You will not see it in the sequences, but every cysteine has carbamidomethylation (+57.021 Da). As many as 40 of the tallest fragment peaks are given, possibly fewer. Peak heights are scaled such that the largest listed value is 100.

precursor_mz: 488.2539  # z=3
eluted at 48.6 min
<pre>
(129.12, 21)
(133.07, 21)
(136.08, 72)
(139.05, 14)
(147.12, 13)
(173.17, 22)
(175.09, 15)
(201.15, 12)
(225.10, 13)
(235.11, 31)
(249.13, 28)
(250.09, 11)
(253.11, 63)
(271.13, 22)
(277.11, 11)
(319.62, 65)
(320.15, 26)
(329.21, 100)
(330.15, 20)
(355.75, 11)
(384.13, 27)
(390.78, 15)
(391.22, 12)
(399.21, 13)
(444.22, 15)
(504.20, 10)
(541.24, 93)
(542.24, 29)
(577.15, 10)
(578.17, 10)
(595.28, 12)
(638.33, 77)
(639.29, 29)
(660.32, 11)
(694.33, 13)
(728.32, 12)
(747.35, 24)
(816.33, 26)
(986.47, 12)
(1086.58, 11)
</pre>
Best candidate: DHMKTVLPPDGPR (almost certain)
Elemental formula: C63H103N19O19S
Monoisotopic mass: 1461.7398 Da
Mass error: +0.0 ppm
Explained intensity: 58%
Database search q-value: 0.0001
Ions assigned: y3 = 329.21; y5 = 541.24; y6 = 638.33; y6^2+ = 319.62; b2 = 253.11; b2-H2O = 235.11; y5 iso1 = 542.24; y6 iso1 = 639.29; b3 = 384.13; y5^2+ = 271.13; y1 = 175.09; y4 = 444.22; b6-H2O = 694.33; a2 = 225.10; b5-H2O = 595.28

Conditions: The sample was taken from Mus musculus. The digestion used trypsin. MS2 resolution: low (0.5 m/z tolerance).